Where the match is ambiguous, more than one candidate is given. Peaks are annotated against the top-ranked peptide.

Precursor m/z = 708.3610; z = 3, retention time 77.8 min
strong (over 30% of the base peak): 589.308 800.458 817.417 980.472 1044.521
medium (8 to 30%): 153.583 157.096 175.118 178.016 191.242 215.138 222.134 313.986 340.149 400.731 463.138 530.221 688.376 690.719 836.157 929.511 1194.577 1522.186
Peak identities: 800.458 y7, 817.417 b7, 980.472 b8, 1044.521 y9, 589.308 b5, 175.118 y1, 400.731 y7 2+, 1194.577 b10, 929.511 y8, 688.376 b6
Assignment: GRLFDVEYVDEPSQSLIR (confidence 90%)
Molecular formula: C94H147N25O31
Calculated monoisotopic mass: 2122.0695 Da
Explained intensity: 66%
Cleavages seen: 8 of 17
Species: Nitrospira moscoviensis
Order not shown by the fragments: G1-D5, P12-I17

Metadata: The sample comes from Nitrospira moscoviensis. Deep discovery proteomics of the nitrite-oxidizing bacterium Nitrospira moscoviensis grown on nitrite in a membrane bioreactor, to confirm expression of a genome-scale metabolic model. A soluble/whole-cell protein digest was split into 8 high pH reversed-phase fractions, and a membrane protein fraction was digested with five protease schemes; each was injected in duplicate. Sample details: run type: fraction series; strain: M-1; genome: NZ_CP011801.1; material: cells; medium: NOB mineral salts medium with nitrite; setting: membrane bioreactor, steady state; extract: soluble protein fraction, high pH reversed-phase fractionated; fraction: high pH fraction 5. enzyme=trypsin. Mass spectrometer used: Q Exactive.